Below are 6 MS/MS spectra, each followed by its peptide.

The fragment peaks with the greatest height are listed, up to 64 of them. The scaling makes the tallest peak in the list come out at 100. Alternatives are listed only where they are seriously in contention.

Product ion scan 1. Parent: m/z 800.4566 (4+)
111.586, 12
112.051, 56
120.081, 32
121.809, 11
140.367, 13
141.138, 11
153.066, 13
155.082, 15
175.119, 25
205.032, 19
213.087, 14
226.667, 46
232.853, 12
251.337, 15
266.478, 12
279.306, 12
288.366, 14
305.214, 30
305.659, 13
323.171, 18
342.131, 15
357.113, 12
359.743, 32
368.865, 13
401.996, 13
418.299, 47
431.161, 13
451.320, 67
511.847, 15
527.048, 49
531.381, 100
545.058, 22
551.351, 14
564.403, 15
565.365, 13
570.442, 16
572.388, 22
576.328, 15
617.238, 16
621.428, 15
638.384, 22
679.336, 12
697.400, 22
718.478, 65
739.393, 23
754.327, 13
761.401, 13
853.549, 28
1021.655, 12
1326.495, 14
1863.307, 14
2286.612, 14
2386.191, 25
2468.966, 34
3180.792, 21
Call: [TMTpro]-IIPPQPM[Oxidation]EGLGFLDALNSAPVPGIK[TMTpro]
Match probability: 90%
Ions assigned:
111.586, 12 (unassigned)
112.051, 56 (unassigned)
120.081, 32 (immonium F)
121.809, 11 (unassigned)
140.367, 13 (unassigned)
141.138, 11 (unassigned)
153.066, 13 (unassigned)
155.082, 15 (unassigned)
175.119, 25 (unassigned)
205.032, 19 (unassigned)
213.087, 14 (unassigned)
226.667, 46 (unassigned)
232.853, 12 (unassigned)
251.337, 15 (unassigned)
266.478, 12 (unassigned)
279.306, 12 (unassigned)
288.366, 14 (unassigned)
305.214, 30 (whole tag)
305.659, 13 (unassigned)
323.171, 18 (internal PPQ)
342.131, 15 (unassigned)
357.113, 12 (unassigned)
359.743, 32 (y4++)
368.865, 13 (unassigned)
401.996, 13 (unassigned)
418.299, 47 (b1)
431.161, 13 (internal PM[Oxidation]EG)
451.320, 67 (y1)
511.847, 15 (unassigned)
527.048, 49 (unassigned)
531.381, 100 (b2)
545.058, 22 (unassigned)
551.351, 14 (unassigned)
564.403, 15 (y2)
565.365, 13 (unassigned)
570.442, 16 (unassigned)
572.388, 22 (unassigned)
576.328, 15 (unassigned)
617.238, 16 (unassigned)
621.428, 15 (y3)
638.384, 22 (unassigned)
679.336, 12 (unassigned)
697.400, 22 (unassigned)
718.478, 65 (y4)
739.393, 23 (unassigned)
754.327, 13 (unassigned)
761.401, 13 (unassigned)
853.549, 28 (b5)
1021.655, 12 (unassigned)
1326.495, 14 (unassigned)
1863.307, 14 (unassigned)
2286.612, 14 (unassigned)
2386.191, 25 (unassigned)
2468.966, 34 (unassigned)
3180.792, 21 (unassigned)

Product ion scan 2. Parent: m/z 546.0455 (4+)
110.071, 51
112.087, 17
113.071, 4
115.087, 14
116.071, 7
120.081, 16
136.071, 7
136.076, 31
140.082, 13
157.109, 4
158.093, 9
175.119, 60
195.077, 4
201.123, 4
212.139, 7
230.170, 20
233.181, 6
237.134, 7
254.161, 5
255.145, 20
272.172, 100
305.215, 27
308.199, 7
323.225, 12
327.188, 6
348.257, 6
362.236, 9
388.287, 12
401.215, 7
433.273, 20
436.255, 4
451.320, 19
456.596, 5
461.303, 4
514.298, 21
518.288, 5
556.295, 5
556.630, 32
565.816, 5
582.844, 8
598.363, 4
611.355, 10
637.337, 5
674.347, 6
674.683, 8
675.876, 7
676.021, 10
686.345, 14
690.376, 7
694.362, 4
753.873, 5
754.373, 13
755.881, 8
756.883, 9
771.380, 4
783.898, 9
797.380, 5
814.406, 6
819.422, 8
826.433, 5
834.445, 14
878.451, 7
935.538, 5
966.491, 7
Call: [TMTpro]-GPRPIREAGEQGDIEPR
Match probability: 99%
Ions assigned:
110.071, 51 (unassigned)
112.087, 17 (immonium R-NH3)
113.071, 4 (unassigned)
115.087, 14 (unassigned)
116.071, 7 (unassigned)
120.081, 16 (unassigned)
136.071, 7 (unassigned)
136.076, 31 (unassigned)
140.082, 13 (unassigned)
157.109, 4 (y1-H2O)
158.093, 9 (y1-NH3)
175.119, 60 (y1)
195.077, 4 (unassigned)
201.123, 4 (unassigned)
212.139, 7 (unassigned)
230.170, 20 (unassigned)
233.181, 6 (unassigned)
237.134, 7 (unassigned)
254.161, 5 (y2-H2O)
255.145, 20 (y2-NH3)
272.172, 100 (y2)
305.215, 27 (whole tag)
308.199, 7 (b3++)
323.225, 12 (unassigned)
327.188, 6 (unassigned)
348.257, 6 (unassigned)
362.236, 9 (b1)
388.287, 12 (unassigned)
401.215, 7 (y3)
433.273, 20 (unassigned)
436.255, 4 (unassigned)
451.320, 19 (unassigned)
456.596, 5 (b10+++)
461.303, 4 (unassigned)
514.298, 21 (y4)
518.288, 5 (b12+++)
556.295, 5 (unassigned)
556.630, 32 (b13+++)
565.816, 5 (unassigned)
582.844, 8 (b8-NH3++)
598.363, 4 (b3-NH3)
611.355, 10 (b9-NH3++)
637.337, 5 (b15+++)
674.347, 6 (unassigned)
674.683, 8 (unassigned)
675.876, 7 (b10-NH3++)
676.021, 10 (unassigned)
686.345, 14 (y6)
690.376, 7 (unassigned)
694.362, 4 (unassigned)
753.873, 5 (unassigned)
754.373, 13 (unassigned)
755.881, 8 (unassigned)
756.883, 9 (unassigned)
771.380, 4 (unassigned)
783.898, 9 (y14++)
797.380, 5 (y7-NH3)
814.406, 6 (y7)
819.422, 8 (unassigned)
826.433, 5 (unassigned)
834.445, 14 (b13++)
878.451, 7 (unassigned)
935.538, 5 (unassigned)
966.491, 7 (unassigned)

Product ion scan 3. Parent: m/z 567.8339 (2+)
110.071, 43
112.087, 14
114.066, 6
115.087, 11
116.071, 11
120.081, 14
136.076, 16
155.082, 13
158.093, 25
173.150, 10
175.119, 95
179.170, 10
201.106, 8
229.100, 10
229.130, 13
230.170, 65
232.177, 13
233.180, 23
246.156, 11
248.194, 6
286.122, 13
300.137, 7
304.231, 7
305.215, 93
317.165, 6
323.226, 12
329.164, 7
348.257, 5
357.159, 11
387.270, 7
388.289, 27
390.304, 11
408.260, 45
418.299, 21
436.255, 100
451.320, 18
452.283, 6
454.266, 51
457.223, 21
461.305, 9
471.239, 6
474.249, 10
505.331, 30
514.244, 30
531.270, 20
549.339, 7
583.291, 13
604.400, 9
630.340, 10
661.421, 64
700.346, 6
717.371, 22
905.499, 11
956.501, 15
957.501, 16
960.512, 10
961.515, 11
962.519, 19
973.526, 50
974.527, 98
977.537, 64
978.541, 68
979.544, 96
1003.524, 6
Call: [TMTpro]-LSVGPMAR
Match probability: 99%
Ions assigned:
110.071, 43 (unassigned)
112.087, 14 (immonium R-NH3)
114.066, 6 (unassigned)
115.087, 11 (unassigned)
116.071, 11 (unassigned)
120.081, 14 (unassigned)
136.076, 16 (unassigned)
155.082, 13 (unassigned)
158.093, 25 (y1-NH3)
173.150, 10 (unassigned)
175.119, 95 (y1)
179.170, 10 (unassigned)
201.106, 8 (unassigned)
229.100, 10 (unassigned)
229.130, 13 (y2-NH3)
230.170, 65 (unassigned)
232.177, 13 (unassigned)
233.180, 23 (unassigned)
246.156, 11 (y2)
248.194, 6 (unassigned)
286.122, 13 (internal GPM)
300.137, 7 (internal PMA)
304.231, 7 (unassigned)
305.215, 93 (whole tag)
317.165, 6 (unassigned)
323.226, 12 (unassigned)
329.164, 7 (unassigned)
348.257, 5 (unassigned)
357.159, 11 (internal GPMA)
387.270, 7 (unassigned)
388.289, 27 (unassigned)
390.304, 11 (a1)
408.260, 45 (unassigned)
418.299, 21 (b1)
436.255, 100 (unassigned)
451.320, 18 (unassigned)
452.283, 6 (unassigned)
454.266, 51 (unassigned)
457.223, 21 (y4-NH3)
461.305, 9 (unassigned)
471.239, 6 (unassigned)
474.249, 10 (y4)
505.331, 30 (b2)
514.244, 30 (y5-NH3)
531.270, 20 (y5)
549.339, 7 (unassigned)
583.291, 13 (unassigned)
604.400, 9 (b3)
630.340, 10 (y6)
661.421, 64 (b4)
700.346, 6 (y7-NH3)
717.371, 22 (y7)
905.499, 11 (unassigned)
956.501, 15 (unassigned)
957.501, 16 (unassigned)
960.512, 10 (unassigned)
961.515, 11 (unassigned)
962.519, 19 (unassigned)
973.526, 50 (unassigned)
974.527, 98 (unassigned)
977.537, 64 (unassigned)
978.541, 68 (unassigned)
979.544, 96 (unassigned)
1003.524, 6 (unassigned)

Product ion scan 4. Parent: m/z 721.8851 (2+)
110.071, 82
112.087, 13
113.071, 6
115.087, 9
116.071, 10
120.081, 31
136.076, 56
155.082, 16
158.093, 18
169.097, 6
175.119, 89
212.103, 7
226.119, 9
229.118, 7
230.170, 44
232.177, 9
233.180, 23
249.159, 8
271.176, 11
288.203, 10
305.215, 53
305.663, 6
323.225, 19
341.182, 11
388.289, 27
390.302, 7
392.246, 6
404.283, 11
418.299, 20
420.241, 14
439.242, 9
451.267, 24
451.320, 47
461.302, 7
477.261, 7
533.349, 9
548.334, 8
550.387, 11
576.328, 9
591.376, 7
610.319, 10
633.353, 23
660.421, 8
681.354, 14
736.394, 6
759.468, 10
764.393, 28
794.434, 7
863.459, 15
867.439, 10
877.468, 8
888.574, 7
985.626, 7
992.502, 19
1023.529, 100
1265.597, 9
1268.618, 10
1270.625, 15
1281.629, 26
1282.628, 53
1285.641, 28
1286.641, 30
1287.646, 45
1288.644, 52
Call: [TMTpro]-DGVGMVEYLR
Match probability: 99%
Ions assigned:
110.071, 82 (unassigned)
112.087, 13 (immonium R-NH3)
113.071, 6 (unassigned)
115.087, 9 (unassigned)
116.071, 10 (unassigned)
120.081, 31 (unassigned)
136.076, 56 (immonium Y)
155.082, 16 (unassigned)
158.093, 18 (y1-NH3)
169.097, 6 (unassigned)
175.119, 89 (y1)
212.103, 7 (unassigned)
226.119, 9 (unassigned)
229.118, 7 (unassigned)
230.170, 44 (unassigned)
232.177, 9 (unassigned)
233.180, 23 (unassigned)
249.159, 8 (unassigned)
271.176, 11 (y2-NH3)
288.203, 10 (y2)
305.215, 53 (whole tag)
305.663, 6 (unassigned)
323.225, 19 (unassigned)
341.182, 11 (unassigned)
388.289, 27 (unassigned)
390.302, 7 (unassigned)
392.246, 6 (a1)
404.283, 11 (unassigned)
418.299, 20 (unassigned)
420.241, 14 (b1)
439.242, 9 (unassigned)
451.267, 24 (y3)
451.320, 47 (unassigned)
461.302, 7 (unassigned)
477.261, 7 (b2)
533.349, 9 (unassigned)
548.334, 8 (a3)
550.387, 11 (unassigned)
576.328, 9 (b3)
591.376, 7 (unassigned)
610.319, 10 (unassigned)
633.353, 23 (b4)
660.421, 8 (unassigned)
681.354, 14 (unassigned)
736.394, 6 (a5)
759.468, 10 (unassigned)
764.393, 28 (b5)
794.434, 7 (unassigned)
863.459, 15 (b6)
867.439, 10 (y7)
877.468, 8 (unassigned)
888.574, 7 (unassigned)
985.626, 7 (unassigned)
992.502, 19 (b7)
1023.529, 100 (y9)
1265.597, 9 (unassigned)
1268.618, 10 (unassigned)
1270.625, 15 (unassigned)
1281.629, 26 (unassigned)
1282.628, 53 (unassigned)
1285.641, 28 (unassigned)
1286.641, 30 (unassigned)
1287.646, 45 (unassigned)
1288.644, 52 (unassigned)

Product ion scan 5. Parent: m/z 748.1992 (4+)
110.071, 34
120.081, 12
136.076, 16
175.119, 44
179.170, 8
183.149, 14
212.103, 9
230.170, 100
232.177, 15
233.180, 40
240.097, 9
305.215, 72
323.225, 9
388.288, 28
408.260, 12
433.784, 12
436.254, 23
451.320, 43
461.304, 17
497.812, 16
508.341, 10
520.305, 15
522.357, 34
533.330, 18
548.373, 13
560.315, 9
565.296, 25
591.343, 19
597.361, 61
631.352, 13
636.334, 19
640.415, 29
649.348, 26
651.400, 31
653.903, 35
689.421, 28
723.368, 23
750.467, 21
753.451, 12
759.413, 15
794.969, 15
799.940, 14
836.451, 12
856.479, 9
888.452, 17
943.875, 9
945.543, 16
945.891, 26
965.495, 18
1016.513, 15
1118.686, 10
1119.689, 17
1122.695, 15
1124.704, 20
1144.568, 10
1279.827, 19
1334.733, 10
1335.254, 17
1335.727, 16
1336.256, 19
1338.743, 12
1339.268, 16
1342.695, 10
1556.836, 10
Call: [TMTpro]-MQASIEK[TMTpro]GGSLPK[TMTpro]VEAK[TMTpro]
Match probability: 90%
Ions assigned:
110.071, 34 (unassigned)
120.081, 12 (unassigned)
136.076, 16 (unassigned)
175.119, 44 (unassigned)
179.170, 8 (unassigned)
183.149, 14 (unassigned)
212.103, 9 (unassigned)
230.170, 100 (unassigned)
232.177, 15 (unassigned)
233.180, 40 (unassigned)
240.097, 9 (unassigned)
305.215, 72 (whole tag)
323.225, 9 (unassigned)
388.288, 28 (unassigned)
408.260, 12 (a1)
433.784, 12 (unassigned)
436.254, 23 (b1)
451.320, 43 (y1)
461.304, 17 (unassigned)
497.812, 16 (unassigned)
508.341, 10 (unassigned)
520.305, 15 (unassigned)
522.357, 34 (y2)
533.330, 18 (unassigned)
548.373, 13 (unassigned)
560.315, 9 (unassigned)
565.296, 25 (unassigned)
591.343, 19 (unassigned)
597.361, 61 (unassigned)
631.352, 13 (unassigned)
636.334, 19 (unassigned)
640.415, 29 (y6++)
649.348, 26 (unassigned)
651.400, 31 (y3)
653.903, 35 (unassigned)
689.421, 28 (unassigned)
723.368, 23 (unassigned)
750.467, 21 (y4)
753.451, 12 (unassigned)
759.413, 15 (unassigned)
794.969, 15 (unassigned)
799.940, 14 (unassigned)
836.451, 12 (unassigned)
856.479, 9 (unassigned)
888.452, 17 (unassigned)
943.875, 9 (unassigned)
945.543, 16 (unassigned)
945.891, 26 (unassigned)
965.495, 18 (unassigned)
1016.513, 15 (unassigned)
1118.686, 10 (unassigned)
1119.689, 17 (unassigned)
1122.695, 15 (unassigned)
1124.704, 20 (unassigned)
1144.568, 10 (unassigned)
1279.827, 19 (y6)
1334.733, 10 (unassigned)
1335.254, 17 (unassigned)
1335.727, 16 (unassigned)
1336.256, 19 (unassigned)
1338.743, 12 (unassigned)
1339.268, 16 (unassigned)
1342.695, 10 (unassigned)
1556.836, 10 (unassigned)

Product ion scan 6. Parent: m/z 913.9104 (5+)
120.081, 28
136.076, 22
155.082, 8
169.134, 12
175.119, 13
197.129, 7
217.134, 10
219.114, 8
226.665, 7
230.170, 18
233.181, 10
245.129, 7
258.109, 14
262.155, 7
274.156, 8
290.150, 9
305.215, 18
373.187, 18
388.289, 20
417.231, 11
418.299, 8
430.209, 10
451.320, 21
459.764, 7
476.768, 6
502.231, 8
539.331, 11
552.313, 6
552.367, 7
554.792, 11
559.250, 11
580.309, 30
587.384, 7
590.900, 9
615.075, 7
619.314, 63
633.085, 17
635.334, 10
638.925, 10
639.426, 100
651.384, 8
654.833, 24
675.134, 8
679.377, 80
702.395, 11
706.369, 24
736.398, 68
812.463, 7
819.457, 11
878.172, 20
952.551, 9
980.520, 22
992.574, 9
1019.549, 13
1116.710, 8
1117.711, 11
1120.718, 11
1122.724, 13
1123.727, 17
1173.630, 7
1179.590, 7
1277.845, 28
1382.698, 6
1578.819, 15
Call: [TMTpro]-GSMVGPFQEAAFALPVSGMDK[TMTpro]PVFTDPPVK[TMTpro]TK[TMTpro]
Match probability: 90%
Ions assigned:
120.081, 28 (immonium F)
136.076, 22 (unassigned)
155.082, 8 (internal GP)
169.134, 12 (internal PV-CO)
175.119, 13 (unassigned)
197.129, 7 (internal PV)
217.134, 10 (internal PF-CO)
219.114, 8 (internal AF)
226.665, 7 (unassigned)
230.170, 18 (unassigned)
233.181, 10 (unassigned)
245.129, 7 (internal PF)
258.109, 14 (internal QE)
262.155, 7 (unassigned)
274.156, 8 (unassigned)
290.150, 9 (internal AAF)
305.215, 18 (whole tag)
373.187, 18 (internal PFQ)
388.289, 20 (unassigned)
417.231, 11 (unassigned)
418.299, 8 (unassigned)
430.209, 10 (internal GPFQ)
451.320, 21 (y1)
459.764, 7 (unassigned)
476.768, 6 (unassigned)
502.231, 8 (internal PFQE)
539.331, 11 (unassigned)
552.313, 6 (a3)
552.367, 7 (y2)
554.792, 11 (unassigned)
559.250, 11 (unassigned)
580.309, 30 (b3)
587.384, 7 (unassigned)
590.900, 9 (y5++)
615.075, 7 (unassigned)
619.314, 63 (unassigned)
633.085, 17 (unassigned)
635.334, 10 (unassigned)
638.925, 10 (unassigned)
639.426, 100 (y6++)
651.384, 8 (a4)
654.833, 24 (unassigned)
675.134, 8 (unassigned)
679.377, 80 (b4)
702.395, 11 (unassigned)
706.369, 24 (unassigned)
736.398, 68 (b5)
812.463, 7 (unassigned)
819.457, 11 (unassigned)
878.172, 20 (unassigned)
952.551, 9 (y18+++)
980.520, 22 (b7)
992.574, 9 (unassigned)
1019.549, 13 (unassigned)
1116.710, 8 (unassigned)
1117.711, 11 (unassigned)
1120.718, 11 (unassigned)
1122.724, 13 (unassigned)
1123.727, 17 (unassigned)
1173.630, 7 (unassigned)
1179.590, 7 (unassigned)
1277.845, 28 (y6)
1382.698, 6 (unassigned)
1578.819, 15 (b25-NH3++)

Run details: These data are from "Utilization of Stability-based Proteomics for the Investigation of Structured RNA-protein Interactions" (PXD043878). The sample was obtained from Homo sapiens. Experimental condition: strain: LNCaP; material: nuclear lysate. Digestion enzyme: trypsin. These are HCD spectra acquired on Orbitrap Exploris 480.